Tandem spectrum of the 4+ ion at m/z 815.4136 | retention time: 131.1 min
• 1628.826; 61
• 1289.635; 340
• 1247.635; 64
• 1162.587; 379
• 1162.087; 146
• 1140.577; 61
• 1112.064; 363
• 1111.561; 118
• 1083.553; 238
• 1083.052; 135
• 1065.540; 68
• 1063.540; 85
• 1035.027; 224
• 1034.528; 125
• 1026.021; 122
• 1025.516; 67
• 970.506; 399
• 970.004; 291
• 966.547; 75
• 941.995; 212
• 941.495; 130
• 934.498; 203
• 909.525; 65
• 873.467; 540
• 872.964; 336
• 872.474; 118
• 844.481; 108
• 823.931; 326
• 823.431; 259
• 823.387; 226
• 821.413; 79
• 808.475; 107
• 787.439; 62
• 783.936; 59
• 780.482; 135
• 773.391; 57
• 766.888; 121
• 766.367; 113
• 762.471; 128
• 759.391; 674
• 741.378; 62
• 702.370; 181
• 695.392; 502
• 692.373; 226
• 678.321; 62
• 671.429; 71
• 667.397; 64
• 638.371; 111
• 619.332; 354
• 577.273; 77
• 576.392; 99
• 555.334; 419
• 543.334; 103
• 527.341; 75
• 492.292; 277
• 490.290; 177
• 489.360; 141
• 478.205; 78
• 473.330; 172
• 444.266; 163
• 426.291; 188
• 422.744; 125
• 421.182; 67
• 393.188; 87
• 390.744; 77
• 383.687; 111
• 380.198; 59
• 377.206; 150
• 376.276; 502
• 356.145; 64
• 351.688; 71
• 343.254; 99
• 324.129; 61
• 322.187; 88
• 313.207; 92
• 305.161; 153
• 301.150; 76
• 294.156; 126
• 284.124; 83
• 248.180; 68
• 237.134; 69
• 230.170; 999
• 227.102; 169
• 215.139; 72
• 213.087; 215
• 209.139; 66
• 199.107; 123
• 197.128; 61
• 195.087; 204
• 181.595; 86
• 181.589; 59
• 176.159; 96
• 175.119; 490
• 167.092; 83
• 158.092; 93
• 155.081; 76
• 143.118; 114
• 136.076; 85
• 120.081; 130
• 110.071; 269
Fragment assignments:
whole tag: 230.170
b5-CH4SO: 759.391
y15++ 13C: 873.467
y1: 175.119
b3-CH4SO: 555.334
y17++ 13C: 970.506
y21++ 13C: 1162.587
b3: 619.332
y11: 1289.635
y15++: 872.964
y14++ 13C: 823.931
y17++: 970.004
y4: 492.292
Imm-H: 110.071
y14++: 823.431
y19++ 13C: 1083.553
b5: 823.387
y6: 692.373
y18++ 13C: 1035.027
y16++ 13C: 941.995
y8: 934.498
b2-CH4SO: 426.291
b4-CH4SO: 702.370
b2: 490.290
y2-NH3: 305.161
b1: 377.206
y21++: 1162.087
y19++: 1083.052
y16++: 941.495
Imm-F: 120.081
internal-GHV: 294.156
y18++: 1034.528
y18-NH3++: 1026.021
y13++: 766.888
b6-CH4SO: 872.474
y20++: 1111.561
b4: 766.367
y1-NH3: 158.092
y2: 322.187
y9: 1063.540
internal-GPE: 284.124
y7: 821.413
internal-PEGH: 421.182
b17-NH3++: 1025.516
internal-PEE: 356.145
y20+++: 741.378
internal-EGH: 324.129
y14-NH3: 1628.826
Suggested sequence: (+229.16)-M(+15.99)LEM(+15.99)GITGPEGHVLSRPEELEAEAVFR (99%)
Mods: a TMT 6/10/11-plex tag on the N-terminus, oxidation on M1 and oxidation on M4
Formula: C138[13C]4H229N36[15N]O46S2
Matched intensity: 64%
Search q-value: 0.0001
Measured neutral mass: 3257.625 Da
Residues the ladder does not order: S15-R16, P17-E18, A22-E23, A24-V25

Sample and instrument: The sample was sourced from Sus scrofa domesticus. The study compares lung proteomes of control pigs and pigs that breathed hydrogen sulfide, using this as a test case for MS2, SPS-MS3 and real-time-search MS3 acquisition of TMT-labelled peptides. All conditions are pooled in one TMT 11-plex, so each run holds a mix of control and H2S samples and differs only in acquisition method. Recorded for this sample: material: lung tissue; tmt mix: control and hydrogen sulfide inhalation lung samples; fraction: fraction 4. The digestion used trypsin. Fragmentation by HCD; spectra measured on Orbitrap Fusion Lumos.